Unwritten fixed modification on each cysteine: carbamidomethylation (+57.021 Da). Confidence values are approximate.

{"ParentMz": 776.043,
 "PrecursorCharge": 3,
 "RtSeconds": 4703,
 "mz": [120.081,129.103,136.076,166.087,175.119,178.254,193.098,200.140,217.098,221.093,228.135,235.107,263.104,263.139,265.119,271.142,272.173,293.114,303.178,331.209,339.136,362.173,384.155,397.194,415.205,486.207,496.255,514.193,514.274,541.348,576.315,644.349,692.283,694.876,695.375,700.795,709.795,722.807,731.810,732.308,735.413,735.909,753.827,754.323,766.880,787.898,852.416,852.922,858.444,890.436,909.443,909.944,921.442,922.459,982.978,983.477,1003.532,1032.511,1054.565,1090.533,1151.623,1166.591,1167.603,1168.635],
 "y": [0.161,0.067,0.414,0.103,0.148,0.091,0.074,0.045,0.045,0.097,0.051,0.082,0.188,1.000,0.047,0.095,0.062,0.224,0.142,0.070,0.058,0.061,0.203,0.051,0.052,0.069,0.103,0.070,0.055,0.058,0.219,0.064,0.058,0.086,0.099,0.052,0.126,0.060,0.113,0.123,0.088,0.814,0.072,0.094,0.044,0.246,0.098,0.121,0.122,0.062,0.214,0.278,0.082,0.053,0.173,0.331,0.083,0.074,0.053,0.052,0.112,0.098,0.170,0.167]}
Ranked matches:
- FDVFNEGETPLRPGENTFTR	good
Peak annotations: 175.119 is y(1), 921.442 is y(8), 644.349 is y(11)²⁺, 694.876 is y(12)²⁺, 787.898 is y(14)²⁺, 852.416 is y(15)²⁺, 909.443 is y(16)²⁺, 982.978 is y(17)²⁺, 1032.511 is y(18)²⁺, 263.104 is b(2), 362.173 is b(3), 235.107 is a(2), 120.081 is imm(F), 695.375 is y(12)²⁺ 13C, 852.922 is y(15)²⁺ 13C, 909.944 is y(16)²⁺ 13C, 983.477 is y(17)²⁺ 13C

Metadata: The sample under study is from Moorella thermoacetica ATCC 39073. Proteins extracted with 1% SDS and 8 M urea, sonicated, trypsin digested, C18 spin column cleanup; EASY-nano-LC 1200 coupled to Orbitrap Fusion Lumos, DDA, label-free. Experimental condition: strain: ATCC 39073. Peptides were generated by digestion with trypsin. How were the spectra acquired? On Orbitrap Fusion Lumos, using HCD.